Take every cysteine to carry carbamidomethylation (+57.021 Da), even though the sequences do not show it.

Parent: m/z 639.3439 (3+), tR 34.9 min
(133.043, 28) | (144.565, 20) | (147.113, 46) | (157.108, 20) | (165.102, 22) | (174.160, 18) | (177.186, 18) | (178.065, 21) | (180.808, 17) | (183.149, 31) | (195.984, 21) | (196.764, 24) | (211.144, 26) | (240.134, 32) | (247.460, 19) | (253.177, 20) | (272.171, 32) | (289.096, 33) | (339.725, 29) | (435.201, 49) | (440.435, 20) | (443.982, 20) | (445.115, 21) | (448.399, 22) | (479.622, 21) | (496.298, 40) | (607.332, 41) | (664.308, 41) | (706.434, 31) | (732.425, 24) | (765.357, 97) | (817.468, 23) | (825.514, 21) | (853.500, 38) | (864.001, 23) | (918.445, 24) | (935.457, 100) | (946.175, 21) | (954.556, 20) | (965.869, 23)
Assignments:
mz,ion
147.113,y1
435.201,y3
664.308,y5
765.357,y6
935.457,y8
496.298,b4
706.434,b6
853.500,b7
133.043,imm(C(cam))
Peptide call: RPNKPLFQGLTTQCQK
Estimated confidence: 0.99
PTMs: only the fixed ones; Molecular formula: C83H138N26O24S; Protein match: NAD(P)H-hydrate epimerase (APOA1BP, A0A8C4ER03); Order not shown by the fragments: R1-K4, P5-L6, G9-L10, T12-Q13, C14-Q15

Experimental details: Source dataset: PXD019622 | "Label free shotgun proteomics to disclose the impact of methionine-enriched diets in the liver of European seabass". The analysed material came from Dicentrarchus labrax. Experimental condition: material: liver; time: 85 days of feeding. The peptides come from proteins digested with trypsin. Source instrument: Q Exactive.